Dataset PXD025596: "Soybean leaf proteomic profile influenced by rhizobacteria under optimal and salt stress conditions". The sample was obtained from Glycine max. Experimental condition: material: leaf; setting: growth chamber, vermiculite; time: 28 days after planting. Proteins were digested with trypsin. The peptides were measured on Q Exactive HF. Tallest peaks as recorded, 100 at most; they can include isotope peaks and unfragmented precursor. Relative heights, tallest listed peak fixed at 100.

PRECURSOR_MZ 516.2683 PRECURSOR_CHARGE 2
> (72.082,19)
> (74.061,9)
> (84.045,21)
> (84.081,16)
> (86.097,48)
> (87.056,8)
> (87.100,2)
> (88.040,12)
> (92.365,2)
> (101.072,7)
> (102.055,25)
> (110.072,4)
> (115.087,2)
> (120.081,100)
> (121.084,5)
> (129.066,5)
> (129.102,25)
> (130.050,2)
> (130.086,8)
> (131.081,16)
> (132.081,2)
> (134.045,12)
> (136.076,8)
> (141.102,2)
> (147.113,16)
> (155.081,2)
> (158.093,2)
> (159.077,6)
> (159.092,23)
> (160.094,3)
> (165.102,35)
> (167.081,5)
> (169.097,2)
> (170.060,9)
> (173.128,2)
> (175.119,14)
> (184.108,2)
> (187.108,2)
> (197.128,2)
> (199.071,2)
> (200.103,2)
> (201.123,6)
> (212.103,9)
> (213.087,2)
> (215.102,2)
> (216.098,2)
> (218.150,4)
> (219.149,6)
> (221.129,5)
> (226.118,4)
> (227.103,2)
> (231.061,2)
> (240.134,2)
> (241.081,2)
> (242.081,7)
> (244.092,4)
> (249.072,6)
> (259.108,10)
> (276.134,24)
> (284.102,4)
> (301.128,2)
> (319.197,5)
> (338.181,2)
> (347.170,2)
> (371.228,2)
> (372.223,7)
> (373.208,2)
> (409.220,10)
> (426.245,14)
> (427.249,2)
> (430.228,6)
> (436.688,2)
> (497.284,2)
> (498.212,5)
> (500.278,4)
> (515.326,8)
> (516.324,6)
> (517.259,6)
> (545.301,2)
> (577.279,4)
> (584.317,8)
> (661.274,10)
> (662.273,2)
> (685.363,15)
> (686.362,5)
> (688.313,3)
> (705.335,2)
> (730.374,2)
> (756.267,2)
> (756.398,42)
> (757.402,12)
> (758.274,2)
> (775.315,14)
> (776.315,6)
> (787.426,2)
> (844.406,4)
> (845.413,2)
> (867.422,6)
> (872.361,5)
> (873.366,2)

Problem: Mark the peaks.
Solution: 74.061 imm(T); 84.045 imm(Q-NH3); 101.072 imm(Q); 120.081 imm(F); 121.084 imm(F) iso1; 158.093 y1-NH3; 175.119 y1; 226.118 APG internal; 259.108 b2-NH3; 276.134 b2; 347.170 b3; 409.220 y4-NH3; 426.245 y4; 427.249 y4 iso1; 497.284 y5; 584.317 y6; 685.363 y7; 686.362 y7 iso1; 756.398 y8; 757.402 y8 iso1; 867.422 y9-NH3

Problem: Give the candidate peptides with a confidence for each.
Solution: FQATSAPGPR [0.99]
Probably co-isolated: WNNVSGPEK, 2+, precursor 515.75. Ions: 147.113 y1; 301.128 b2; 373.208 y3; 430.228 y4; 517.259 y5; 730.374 y7